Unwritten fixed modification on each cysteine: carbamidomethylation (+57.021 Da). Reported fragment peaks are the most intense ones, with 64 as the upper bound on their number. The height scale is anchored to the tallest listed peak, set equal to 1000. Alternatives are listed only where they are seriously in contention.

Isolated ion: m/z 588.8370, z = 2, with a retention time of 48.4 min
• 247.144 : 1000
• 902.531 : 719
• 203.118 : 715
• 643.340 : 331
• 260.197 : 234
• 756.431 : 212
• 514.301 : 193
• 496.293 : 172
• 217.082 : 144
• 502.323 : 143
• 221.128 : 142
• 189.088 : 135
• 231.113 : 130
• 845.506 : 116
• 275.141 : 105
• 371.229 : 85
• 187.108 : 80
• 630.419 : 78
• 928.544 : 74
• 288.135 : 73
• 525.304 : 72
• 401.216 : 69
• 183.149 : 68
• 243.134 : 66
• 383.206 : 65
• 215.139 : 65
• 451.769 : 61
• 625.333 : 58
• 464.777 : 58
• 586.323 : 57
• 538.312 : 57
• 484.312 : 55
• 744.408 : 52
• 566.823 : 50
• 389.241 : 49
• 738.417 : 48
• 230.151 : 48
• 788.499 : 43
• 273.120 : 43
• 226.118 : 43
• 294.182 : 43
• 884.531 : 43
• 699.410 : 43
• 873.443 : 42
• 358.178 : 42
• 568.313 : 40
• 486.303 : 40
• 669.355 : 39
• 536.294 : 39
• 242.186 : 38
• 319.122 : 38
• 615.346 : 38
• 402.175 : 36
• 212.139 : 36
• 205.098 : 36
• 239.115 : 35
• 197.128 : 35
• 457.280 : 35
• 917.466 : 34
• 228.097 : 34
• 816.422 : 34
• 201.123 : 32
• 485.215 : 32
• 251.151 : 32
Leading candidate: (+26)-TFGGGTKLEIK
Conf.: 70%
Competing matches: (+26)-TFGGGTKLELK 10%
Observed mass: 1175.659 Da
Matched peaks for the leading candidate: 247.144: a2; 902.531: y9; 260.197: y2; 502.323: y4; 845.506: y8; 275.141: b2; 371.229: y3-H2O; 630.419: y5; 525.304: y10++; 243.134: int(LE); 215.139: int(LE-CO); 451.769: y9++; 484.312: y4-H2O; 389.241: y3; 230.151: int(TK); 273.120: int(GGGT); 884.531: y9-H2O; 242.186: y2-H2O; 212.139: int(TK-H2O); 205.098: int(FG); 917.466: b9

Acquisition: Digestion protease: trypsin. Mass spectrometer Q Exactive, fragmentation HCD.